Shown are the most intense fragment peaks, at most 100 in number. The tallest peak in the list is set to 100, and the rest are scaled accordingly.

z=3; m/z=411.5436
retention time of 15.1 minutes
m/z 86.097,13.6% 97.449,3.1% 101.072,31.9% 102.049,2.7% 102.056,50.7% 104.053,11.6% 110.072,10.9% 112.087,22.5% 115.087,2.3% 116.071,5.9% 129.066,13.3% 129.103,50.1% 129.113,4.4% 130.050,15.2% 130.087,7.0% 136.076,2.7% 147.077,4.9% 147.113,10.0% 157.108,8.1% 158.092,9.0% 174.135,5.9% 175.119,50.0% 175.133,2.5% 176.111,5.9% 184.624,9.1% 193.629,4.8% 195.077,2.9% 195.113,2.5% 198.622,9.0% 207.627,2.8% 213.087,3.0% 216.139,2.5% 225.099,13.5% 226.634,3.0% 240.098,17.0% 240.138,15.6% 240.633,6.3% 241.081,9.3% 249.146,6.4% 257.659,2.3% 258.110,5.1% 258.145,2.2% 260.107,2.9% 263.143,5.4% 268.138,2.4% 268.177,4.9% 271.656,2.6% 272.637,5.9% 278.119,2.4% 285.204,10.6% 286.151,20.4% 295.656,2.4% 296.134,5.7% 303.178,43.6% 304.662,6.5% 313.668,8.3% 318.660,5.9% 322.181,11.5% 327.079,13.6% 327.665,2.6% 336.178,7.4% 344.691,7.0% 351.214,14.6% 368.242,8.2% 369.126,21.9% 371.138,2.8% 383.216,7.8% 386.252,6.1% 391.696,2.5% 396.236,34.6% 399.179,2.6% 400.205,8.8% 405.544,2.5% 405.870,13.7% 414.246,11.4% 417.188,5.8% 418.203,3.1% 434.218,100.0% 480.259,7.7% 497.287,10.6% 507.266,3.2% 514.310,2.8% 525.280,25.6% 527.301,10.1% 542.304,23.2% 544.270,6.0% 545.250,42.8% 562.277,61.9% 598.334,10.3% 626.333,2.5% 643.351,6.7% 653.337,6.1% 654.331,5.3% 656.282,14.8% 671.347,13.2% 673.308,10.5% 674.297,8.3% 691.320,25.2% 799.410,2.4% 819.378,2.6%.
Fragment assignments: y1 (175.119); y2 (303.178); y3 (434.218); y4 (562.277); y5 (691.320); y6 (819.378); b2 (285.204); b3 (414.246); b3++ (207.627); b4 (542.304); b4++ (271.656); b5 (671.347); b5++ (336.178); b6 (799.410); b6++ (400.205); y1-H2O (157.108); y1-NH3 (158.092); y2-NH3 (286.151); y3-NH3 (417.188); y4-H2O (544.270); y4-NH3 (545.250); y5-H2O (673.308); y5-NH3 (674.297); b2-NH3 (268.177); b3-H2O (396.236); b3-H2O++ (198.622); b4-NH3 (525.280); b4-NH3++ (263.143); b5-H2O (653.337); b5-NH3++ (327.665); b6-NH3++ (391.696); a1 (129.113); a3 (386.252); a4 (514.310); a5 (643.351); precursor-H2O+++ (405.544); precursor-NH3+++ (405.870); EQ-H2O internal (240.098); EQ internal (258.110); KE internal (258.145); QM internal (260.107); imm Q (101.072); imm E (102.056); imm M (104.053); imm R-NH3 (112.087)
Peptide candidates:
1) RKEQEQMQR (near certain, 99%)
Molecular formula: C48H85N19O17S
Cleavages seen: 7 of 8
Protein: Neurabin-1 (Ppp1r9a, H3BJD6)
Residues: 1269-1277
Neutral mass: 1231.609 Da

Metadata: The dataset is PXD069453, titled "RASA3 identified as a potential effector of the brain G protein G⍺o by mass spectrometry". This sample is of Mus musculus origin. Recorded for this sample: material: whole brain lysate immunoprecipitate; treatment: anti-Gαo IP, GDP; dose: 100 µM nucleotide; extract: gel plug in-gel tryptic digest. Digest: trypsin. The spectra were recorded on Q Exactive Plus.